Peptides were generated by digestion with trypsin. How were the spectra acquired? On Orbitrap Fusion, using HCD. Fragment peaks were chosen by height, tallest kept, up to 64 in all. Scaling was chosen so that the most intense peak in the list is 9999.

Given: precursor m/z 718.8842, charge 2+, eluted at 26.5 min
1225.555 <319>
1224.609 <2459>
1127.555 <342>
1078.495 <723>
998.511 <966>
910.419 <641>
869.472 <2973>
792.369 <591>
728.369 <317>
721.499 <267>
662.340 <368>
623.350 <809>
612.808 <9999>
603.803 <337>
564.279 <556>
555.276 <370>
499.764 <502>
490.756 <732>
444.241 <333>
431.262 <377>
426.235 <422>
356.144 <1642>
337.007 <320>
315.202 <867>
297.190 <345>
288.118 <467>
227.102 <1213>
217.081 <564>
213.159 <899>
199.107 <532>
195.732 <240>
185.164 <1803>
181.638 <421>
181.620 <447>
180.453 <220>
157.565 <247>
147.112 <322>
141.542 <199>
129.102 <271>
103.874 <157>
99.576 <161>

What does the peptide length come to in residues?
It has 13 residues.

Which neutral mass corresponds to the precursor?
That works out to 1435.754 Da: (m/z − 1.00728) × 2.

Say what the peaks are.
129.102 (y(1)-H2O+) | 147.112 (y(1)+) | 185.164 (a(2)+) | 199.107 (int PE-CO) | 213.159 (b(2)+) | 227.102 (int PE) | 297.190 (y(3)-H2O+) | 315.202 (y(3)+) | 356.144 (int PEE) | 426.235 (y(4)-H2O+) | 444.241 (y(4)+) | 490.756 (y(9)-H2O++) | 499.764 (y(9)++) | 555.276 (y(5)-H2O+) | 564.279 (y(10)++) | 603.803 (y(11)-H2O++) | 612.808 (y(11)++) | 662.340 (y(12)++) | 869.472 (y(8)+) | 998.511 (y(9)+) | 1127.555 (y(10)+) | 1224.609 (y(11)+)

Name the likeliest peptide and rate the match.
- IVPEEPAKEEPAK: confident

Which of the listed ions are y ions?
y1, y3, y4, y8, y9, y10, y11 and y12.

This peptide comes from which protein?
Uncharacterized protein (AXX17_At1g09210, A0A178W8C5), residues 137 to 149; number of other genes with the same peptide: 1.